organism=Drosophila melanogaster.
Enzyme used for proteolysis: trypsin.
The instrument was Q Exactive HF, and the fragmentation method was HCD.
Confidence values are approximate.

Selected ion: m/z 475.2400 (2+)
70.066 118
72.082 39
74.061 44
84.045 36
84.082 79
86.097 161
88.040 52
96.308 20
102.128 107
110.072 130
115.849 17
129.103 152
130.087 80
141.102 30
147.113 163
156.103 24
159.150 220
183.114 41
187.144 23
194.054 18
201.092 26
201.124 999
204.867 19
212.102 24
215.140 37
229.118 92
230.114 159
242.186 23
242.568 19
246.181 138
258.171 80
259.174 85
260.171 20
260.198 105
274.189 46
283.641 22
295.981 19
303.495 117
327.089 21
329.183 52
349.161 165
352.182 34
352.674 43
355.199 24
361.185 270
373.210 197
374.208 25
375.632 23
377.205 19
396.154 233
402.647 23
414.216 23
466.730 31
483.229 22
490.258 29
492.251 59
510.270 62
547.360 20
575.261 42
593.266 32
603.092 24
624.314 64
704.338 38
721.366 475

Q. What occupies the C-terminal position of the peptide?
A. Residue: lysine (K).

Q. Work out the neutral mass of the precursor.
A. Taking the proton mass 1.00728 off the m/z and then multiplying by 2 gives 948.465 Da.

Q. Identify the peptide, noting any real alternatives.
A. DIPNHPEK [0.99]

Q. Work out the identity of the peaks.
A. 147.113 [y1], 373.210 [y3], 510.270 [y4], 624.314 [y5], 721.366 [y6], 361.185 [y6(2+)], 229.118 [b2], 129.103 [y1-18], 130.087 [y1-17], 355.199 [y3-18], 492.251 [y4-18], 704.338 [y6-17], 352.182 [y6-18(2+)], 352.674 [y6-17(2+)], 88.040 [a1], 201.124 [a2], 466.730 [parent-17(2+)], 212.102 [int(PN)], 349.161 [int(PNH)], 575.261 [int(PNHPE)], 70.066 [immonium P], 84.045 [immonium E-18], 84.082 [immonium K-17], 86.097 [immonium L/I], 110.072 [immonium H]

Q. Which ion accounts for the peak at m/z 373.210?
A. m/z 373.210: y3, the last 3 residues (PEK), charge 1+.

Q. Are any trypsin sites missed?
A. No site was missed.

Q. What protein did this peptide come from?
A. Sulfurtransferase (Tst1, Q9VG33), residues 9 to 16.

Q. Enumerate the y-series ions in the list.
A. y1, y3, y4, y5 and y6.